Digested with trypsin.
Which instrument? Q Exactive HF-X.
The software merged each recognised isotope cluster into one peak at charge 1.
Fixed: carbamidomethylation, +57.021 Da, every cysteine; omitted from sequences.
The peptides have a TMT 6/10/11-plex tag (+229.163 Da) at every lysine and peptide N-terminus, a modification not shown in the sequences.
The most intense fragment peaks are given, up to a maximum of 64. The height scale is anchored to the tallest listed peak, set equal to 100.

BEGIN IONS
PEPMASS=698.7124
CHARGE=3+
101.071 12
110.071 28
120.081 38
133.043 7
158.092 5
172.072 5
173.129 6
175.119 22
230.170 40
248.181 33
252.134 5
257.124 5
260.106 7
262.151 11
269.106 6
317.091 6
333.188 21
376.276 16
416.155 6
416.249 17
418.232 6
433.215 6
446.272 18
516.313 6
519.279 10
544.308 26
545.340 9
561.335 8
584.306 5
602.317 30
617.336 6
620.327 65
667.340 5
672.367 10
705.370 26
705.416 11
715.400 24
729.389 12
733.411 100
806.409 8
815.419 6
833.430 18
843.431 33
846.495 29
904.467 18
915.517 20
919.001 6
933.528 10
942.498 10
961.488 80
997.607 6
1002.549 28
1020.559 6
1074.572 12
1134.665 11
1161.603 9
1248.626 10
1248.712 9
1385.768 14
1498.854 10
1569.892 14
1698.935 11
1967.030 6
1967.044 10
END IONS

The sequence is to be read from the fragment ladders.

The precursor ion at m/z 698.7124 carries charge 3+, so its neutral mass is 2093.115 Da.

The y ions, taken from the C-terminus, build up from water plus a proton (19.018):
y1 175.119: +156.101 = R
y2 262.151: +87.032 = S
y3 333.188: +71.037 = A
y4 446.272: +113.084 = L/I
y5 545.340: +99.068 = V
y6 705.370: +160.030 = C(+57.02)
y7 833.430: +128.060 = Q
y8 904.467: +71.037 = A
y9 961.488: +57.021 = G
y10 1074.572: +113.084 = L/I
y11 1161.603: +87.031 = S
y12 1248.626: +87.023 = S
How far from the last y ion to MH+? 845.50 = an open gap

b ladder, read from the N-terminal end, beginning with a proton (1.007):
b2 418.232: +417.225 = maybe G + M, or S + T, after taking off the terminal +229.16; order not shown
b3 519.279: +101.047 = T
b4 620.327: +101.048 = T
b5 733.411: +113.084 = L/I
b6 846.495: +113.084 = L/I
b7 933.528: +87.033 = S
b8 1020.559: +87.031 = S

Together the steps give (417.225 Da)TTLLSSLGAQCVLASR, with each open stretch written as its mass. Mass does not tell L from I, so L stands for either.

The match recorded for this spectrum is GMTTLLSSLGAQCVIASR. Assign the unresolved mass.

Gap 417.225 -> [TMT6plex]-GM (417.225)
The peptide's calculated mass is 2093.118 Da.

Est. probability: 0.99
Ions assigned:
mz,ion
175.119,y1
262.151,y2
333.188,y3
446.272,y4
545.340,y5
705.370,y6
833.430,y7
904.467,y8
961.488,y9
1074.572,y10
1161.603,y11
1248.626,y12
418.232,b2
519.279,b3
620.327,b4
733.411,b5
846.495,b6
933.528,b7
1020.559,b8
158.092,y1-NH3
815.419,y7-H2O
729.389,y14-NH3^2+
602.317,b4-H2O
715.400,b5-H2O
915.517,b7-H2O
1002.549,b8-H2O
705.416,a5
257.124,GAQ internal
260.106,CV internal
101.071,immonium Q
133.043,immonium C(cam)
230.170,intact tag